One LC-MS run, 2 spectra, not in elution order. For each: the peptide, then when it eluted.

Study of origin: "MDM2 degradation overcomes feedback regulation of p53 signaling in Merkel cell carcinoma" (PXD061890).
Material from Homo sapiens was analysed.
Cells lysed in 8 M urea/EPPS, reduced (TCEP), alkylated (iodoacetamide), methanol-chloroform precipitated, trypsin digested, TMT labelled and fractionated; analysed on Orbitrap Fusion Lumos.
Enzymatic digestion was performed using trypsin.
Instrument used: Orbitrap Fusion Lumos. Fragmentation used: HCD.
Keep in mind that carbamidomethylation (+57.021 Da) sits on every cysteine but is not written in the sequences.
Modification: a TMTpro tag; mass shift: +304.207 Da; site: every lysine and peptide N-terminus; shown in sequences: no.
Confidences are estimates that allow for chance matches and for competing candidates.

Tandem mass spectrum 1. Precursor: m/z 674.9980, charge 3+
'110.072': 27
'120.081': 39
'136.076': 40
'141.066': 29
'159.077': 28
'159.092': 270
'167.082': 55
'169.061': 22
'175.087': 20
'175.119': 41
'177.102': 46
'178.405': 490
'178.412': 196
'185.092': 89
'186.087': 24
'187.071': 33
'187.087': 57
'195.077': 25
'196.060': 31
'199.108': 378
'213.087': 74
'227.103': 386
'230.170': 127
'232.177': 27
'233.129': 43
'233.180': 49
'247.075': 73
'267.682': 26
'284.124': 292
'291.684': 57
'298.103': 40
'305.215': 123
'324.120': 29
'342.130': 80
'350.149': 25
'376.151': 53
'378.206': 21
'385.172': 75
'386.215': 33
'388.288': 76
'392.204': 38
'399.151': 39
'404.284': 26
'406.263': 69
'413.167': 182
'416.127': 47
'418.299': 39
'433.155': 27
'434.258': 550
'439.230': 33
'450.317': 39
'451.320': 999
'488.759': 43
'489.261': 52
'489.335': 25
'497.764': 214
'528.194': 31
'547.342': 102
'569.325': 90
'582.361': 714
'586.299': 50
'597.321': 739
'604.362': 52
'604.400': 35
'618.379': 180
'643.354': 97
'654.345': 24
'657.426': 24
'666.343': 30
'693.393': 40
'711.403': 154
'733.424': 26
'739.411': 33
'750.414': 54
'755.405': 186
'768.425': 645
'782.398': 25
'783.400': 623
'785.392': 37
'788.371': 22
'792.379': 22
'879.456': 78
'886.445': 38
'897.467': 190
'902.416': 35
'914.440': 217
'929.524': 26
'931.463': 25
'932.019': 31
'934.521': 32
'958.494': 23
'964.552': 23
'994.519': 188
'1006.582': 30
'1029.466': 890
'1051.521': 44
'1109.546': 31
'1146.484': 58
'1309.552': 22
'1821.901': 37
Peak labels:
- 136.076: Y immonium
- 159.077: int. EG-CO
- 159.092: W immonium
- 169.061: int. EG-H2O
- 185.092: int. DP-CO
- 187.071: int. EG
- 199.108: int. PE-CO
- 213.087: int. DP
- 227.103: int. PE
- 247.075: int. MD
- 284.124: int. PEG
- 291.684: y2++
- 305.215: tag ion
- 324.120: int. DPE-H2O
- 342.130: int. DPE
- 350.149: int. YW
- 399.151: int. DPEG
- 406.263: a1+
- 413.167: int. PEGE
- 433.155: int. WMD
- 434.258: b1+
- 451.320: y1+
- 488.759: y6-H2O++
- 489.261: y6-H2O++ 13C
- 497.764: y6++
- 569.325: a2+
- 582.361: y2+
- 597.321: b2+
- 693.393: y3-H2O+
- 711.403: y3+
- 750.414: y4-H2O+
- 755.405: a3+
- 768.425: y4+
- 783.400: b3+
- 879.456: y5-H2O+
- 886.445: a4+
- 897.467: y5+
- 914.440: b4+
- 994.519: y6+
- 1029.466: b5+
- 1109.546: y7+
Best candidate: EYWMDPEGEMK
P(correct): 0.99
Retention time: 51.9 min

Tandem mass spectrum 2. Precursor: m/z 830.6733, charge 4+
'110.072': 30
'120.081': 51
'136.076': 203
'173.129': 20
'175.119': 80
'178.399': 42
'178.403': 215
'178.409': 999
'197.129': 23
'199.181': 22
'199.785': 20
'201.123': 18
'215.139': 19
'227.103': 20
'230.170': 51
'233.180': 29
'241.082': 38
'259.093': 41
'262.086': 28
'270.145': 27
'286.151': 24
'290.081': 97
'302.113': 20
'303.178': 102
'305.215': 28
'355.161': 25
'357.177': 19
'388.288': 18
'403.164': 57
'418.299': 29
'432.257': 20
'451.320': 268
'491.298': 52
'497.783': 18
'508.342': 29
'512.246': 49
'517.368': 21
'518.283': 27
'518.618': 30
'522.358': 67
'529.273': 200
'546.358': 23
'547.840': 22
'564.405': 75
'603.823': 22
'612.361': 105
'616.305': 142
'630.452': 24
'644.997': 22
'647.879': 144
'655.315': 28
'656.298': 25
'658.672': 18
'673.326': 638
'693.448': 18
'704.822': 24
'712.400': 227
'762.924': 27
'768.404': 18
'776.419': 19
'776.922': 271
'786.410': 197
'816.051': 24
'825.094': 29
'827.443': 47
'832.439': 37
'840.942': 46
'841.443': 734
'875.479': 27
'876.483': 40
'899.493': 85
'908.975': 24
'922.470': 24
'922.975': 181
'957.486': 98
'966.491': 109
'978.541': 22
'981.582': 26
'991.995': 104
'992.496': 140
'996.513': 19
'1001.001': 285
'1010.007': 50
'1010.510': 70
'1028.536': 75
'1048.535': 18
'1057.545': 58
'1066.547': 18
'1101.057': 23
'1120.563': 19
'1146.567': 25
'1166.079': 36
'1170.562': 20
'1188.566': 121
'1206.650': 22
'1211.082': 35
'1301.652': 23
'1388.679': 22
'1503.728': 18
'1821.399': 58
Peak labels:
- 136.076: Y immonium
- 173.129: int. SL-CO
- 175.119: y1+
- 201.123: int. SL
- 227.103: int. PE
- 241.082: int. EE-H2O
- 259.093: int. EE
- 262.086: int. CE-CO
- 286.151: y2-NH3+
- 290.081: int. CE
- 303.178: y2+
- 305.215: tag ion
- 355.161: int. PEQ
- 403.164: int. LCE
- 491.298: b3++
- 512.246: y4-NH3+
- 529.273: y4+
- 547.840: b4++
- 612.361: b5++
- 616.305: y5+
- 647.879: b6++
- 655.315: y6-H2O+
- 656.298: y6-NH3+
- 673.326: y6+
- 712.400: b7++
- 768.404: y7-H2O+
- 776.922: b8++
- 786.410: y7+
- 832.439: b9-H2O++
- 841.443: b9++
- 899.493: y8+
- 922.975: b10++
- 957.486: b11-H2O++
- 966.491: b11++
- 981.582: b3+
- 1001.001: b12-H2O++
- 1010.007: b12++
- 1010.510: b12++ 13C
- 1028.536: y9+
- 1057.545: b13-H2O++
- 1066.547: b13++
- 1146.567: b14++
- 1170.562: y10-H2O+
- 1188.566: y10+
- 1211.082: b15++
- 1301.652: y11+
- 1388.679: y12+
Best candidate: KEDLEAEEEYSSLCELLGSPEQR
P(correct): 0.90
Retention time: 73.2 min